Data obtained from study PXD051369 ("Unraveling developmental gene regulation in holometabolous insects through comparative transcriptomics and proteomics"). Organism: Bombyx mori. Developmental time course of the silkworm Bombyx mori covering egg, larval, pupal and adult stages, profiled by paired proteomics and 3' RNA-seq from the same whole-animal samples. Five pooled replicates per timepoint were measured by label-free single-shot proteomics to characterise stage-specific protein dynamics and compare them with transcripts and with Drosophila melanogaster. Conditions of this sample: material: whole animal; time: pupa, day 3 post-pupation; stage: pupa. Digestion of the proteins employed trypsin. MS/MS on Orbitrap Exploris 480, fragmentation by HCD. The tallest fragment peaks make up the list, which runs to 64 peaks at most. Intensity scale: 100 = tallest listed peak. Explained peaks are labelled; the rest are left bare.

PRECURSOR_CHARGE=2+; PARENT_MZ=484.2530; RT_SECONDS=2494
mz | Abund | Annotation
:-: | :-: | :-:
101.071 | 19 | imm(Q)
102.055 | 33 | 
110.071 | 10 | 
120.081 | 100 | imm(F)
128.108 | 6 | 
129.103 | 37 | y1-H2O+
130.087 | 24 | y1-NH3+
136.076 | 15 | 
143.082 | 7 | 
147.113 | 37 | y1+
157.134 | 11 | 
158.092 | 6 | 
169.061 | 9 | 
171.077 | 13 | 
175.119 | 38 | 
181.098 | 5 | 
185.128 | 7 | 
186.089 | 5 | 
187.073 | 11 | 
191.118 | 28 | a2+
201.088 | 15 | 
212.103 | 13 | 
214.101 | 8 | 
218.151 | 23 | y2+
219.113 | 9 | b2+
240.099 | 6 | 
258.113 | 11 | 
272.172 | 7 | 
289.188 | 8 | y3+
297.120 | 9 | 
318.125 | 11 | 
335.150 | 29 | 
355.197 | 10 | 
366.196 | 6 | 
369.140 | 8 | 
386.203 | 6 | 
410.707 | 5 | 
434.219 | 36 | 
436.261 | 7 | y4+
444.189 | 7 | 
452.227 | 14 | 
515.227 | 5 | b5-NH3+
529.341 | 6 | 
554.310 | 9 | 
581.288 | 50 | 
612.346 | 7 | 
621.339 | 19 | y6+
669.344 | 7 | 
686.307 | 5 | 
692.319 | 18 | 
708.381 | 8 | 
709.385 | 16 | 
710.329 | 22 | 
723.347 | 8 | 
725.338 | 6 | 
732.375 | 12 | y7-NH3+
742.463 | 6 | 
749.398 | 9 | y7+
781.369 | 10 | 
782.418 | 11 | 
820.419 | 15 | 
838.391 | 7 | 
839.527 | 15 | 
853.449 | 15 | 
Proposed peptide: FAQGQFAAK
Confidence in the match: 99%
Modified residues: none; Calculated monoisotopic mass: 966.4923 Da; Precursor mass error: -0.9 ppm; Explained intensity: 35%; Observed mass: 966.491 Da
Probably mixed in: EGAEFVC(cam)R, charge 2, m/z 484.22; its peaks: y1+ 175.119, b2+ 187.073, y2+ 335.150, y3+ 434.219, y4+ 581.288, y5+ 710.329, y6+ 781.369, y7+ 838.391